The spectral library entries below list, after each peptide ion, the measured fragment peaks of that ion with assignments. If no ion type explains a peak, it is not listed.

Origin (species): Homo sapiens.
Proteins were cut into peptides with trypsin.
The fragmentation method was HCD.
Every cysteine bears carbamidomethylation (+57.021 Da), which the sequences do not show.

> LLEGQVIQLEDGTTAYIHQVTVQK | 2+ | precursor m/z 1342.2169
• 640.364:100% = b(6)
• 839.464:85% = y(7)
• 1445.768:81% = y(13)
• 1689.839:74% = y(15)
• 475.284:72% = y(4)
• 1802.906:72% = y(16)
• 1333.707:58% = parent-NH3++
• 702.412:45% = y(6)
• 881.510:44% = b(8)
• 1913.977:40% = y(17)-NH3
• 541.298:39% = b(5)
• 1930.977:38% = y(17)
• 623.338:35% = b(6)-NH3
• 574.355:34% = y(5)
• 1560.805:33% = y(14)
• 2044.049:32% = y(18)
• 952.550:32% = y(8)
• 1115.616:31% = y(9)
• 753.450:20% = b(7)
• 315.130:19% = internal EGQ
• 428.213:17% = internal LEGQ
• 994.578:17% = b(9)
• 258.144:16% = y(2)-NH3
• 1333.219:16% = parent-H2O++
• 275.171:14% = y(2)
• 414.196:12% = internal EGQV
• 1220.604:11% = y(22)-NH3++
• 736.415:11% = b(7)-NH3
• 356.212:11% = b(3)
• 285.154:11% = internal GQV
• 257.160:10% = y(2)-H2O
• 398.238:10% = internal GQVI
• 243.133:9% = internal LE
• 297.118:9% = internal EGQ-H2O
• 300.153:9% = internal LEG
• 228.131:8% = internal QV
• 242.150:8% = internal IQ
• 199.180:8% = a(2)
• 227.174:7% = b(2)
• 147.113:7% = y(1)
Match probability: 99%

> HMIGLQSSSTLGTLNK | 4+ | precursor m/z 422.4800
• 439.214:100% = b(4)
• 532.312:77% = y(5)
• 552.299:66% = b(5)
• 187.145:66% = internal TL-CO
• 261.157:43% = y(2)
• 514.299:40% = y(5)-H2O
• 269.107:37% = b(2)
• 215.140:31% = internal TL
• 110.072:30% = immonium H
• 129.103:25% = y(1)-H2O
• 680.355:24% = b(6)
• 340.683:19% = b(6)++
• 364.182:19% = b(3)-H2O
• 147.113:11% = y(1)
• 374.240:10% = y(3)
• 645.400:10% = y(6)
• 382.192:10% = b(3)
• 375.193:9% = b(7)-H2O++
• 475.287:9% = y(4)
• 923.444:8% = b(9)-H2O
• 627.387:8% = y(6)-H2O
• 147.077:7% = internal SS-CO
• 749.384:7% = b(7)-H2O
• 746.446:6% = y(7)
• 175.072:6% = internal SS
• 130.087:6% = y(1)-NH3
• 244.129:6% = y(2)-NH3
• 241.113:6% = a(2)
Match probability: 90%

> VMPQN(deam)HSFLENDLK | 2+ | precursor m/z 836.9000
• 721.851:100% = y(12)++
• 712.845:25% = y(12)-H2O++
• 1217.584:25% = y(10)
• 203.122:23% = a(2)
• 260.197:22% = y(2)
• 226.119:21% = internal PQ
• 965.496:17% = y(8)
• 1102.554:14% = y(9)
• 1442.696:13% = y(12)
• 341.146:12% = internal PQN(deam)
• 147.113:11% = y(1)
• 478.206:10% = internal PQN(deam)H
• 664.813:10% = y(11)-NH3++
• 787.372:8% = y(13)++
• 618.311:7% = y(5)
• 489.269:7% = y(4)
• 129.103:7% = y(1)-H2O
• 231.117:7% = b(2)
• 878.462:7% = y(7)
• 664.316:6% = y(11)-H2O++
• 731.395:6% = y(6)
• 198.124:6% = internal PQ-CO
• 130.087:5% = y(1)-NH3
• 673.324:3% = y(11)++
• 1200.567:3% = y(10)-NH3
• 375.224:3% = y(3)
• 1425.684:3% = y(12)-H2O iso1
• 778.367:3% = y(13)-H2O++
• 225.099:3% = internal HS
• 1328.612:2% = y(11)-NH3
• 551.781:2% = y(9)++
• 712.312:2% = internal PQN(deam)HSF
• 242.187:2% = y(2)-H2O
• 565.239:2% = internal PQN(deam)HS
• 1424.680:2% = y(12)-H2O
Match probability: 90%

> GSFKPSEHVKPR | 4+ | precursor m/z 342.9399
• 475.265:100% = y(8)++
• 272.172:55% = y(2)
• 499.335:53% = y(4)
• 400.267:52% = y(3)
• 318.701:45% = y(5)++
• 636.394:34% = y(5)
• 426.740:34% = y(7)++
• 120.081:28% = immonium F
• 175.119:23% = y(1)
• 110.072:22% = immonium H
• 117.066:18% = a(2)
• 451.194:15% = internal PSEH
• 852.469:14% = y(7)
• 550.262:12% = internal PSEHV
• 249.098:12% = internal EH-H2O
• 765.438:11% = y(6)
• 237.135:11% = internal HV
• 383.222:10% = y(6)++
• 145.061:10% = b(2)
• 466.262:9% = y(8)-H2O++
• 296.124:9% = internal PSE-H2O
• 374.217:9% = y(6)-H2O++
• 354.140:8% = internal SEH
• 167.081:8% = internal PS-H2O
• 276.172:8% = internal FK
• 267.108:8% = internal EH
• 417.733:7% = y(7)-H2O++
• 255.145:7% = y(2)-NH3
• 185.092:7% = internal PS
• 157.097:6% = internal PS-CO
• 539.312:6% = y(9)++
• 209.141:6% = internal HV-CO
• 336.131:6% = internal SEH-H2O
• 314.135:4% = internal PSE
• 254.163:4% = y(2)-H2O
• 317.177:4% = y(8)+++
• 678.353:4% = internal PSEHVK
• 453.207:4% = internal SEHV
• 259.143:4% = b(5)++
• 158.092:3% = y(1)-NH3
• 747.427:3% = y(6)-H2O
Match probability: 99%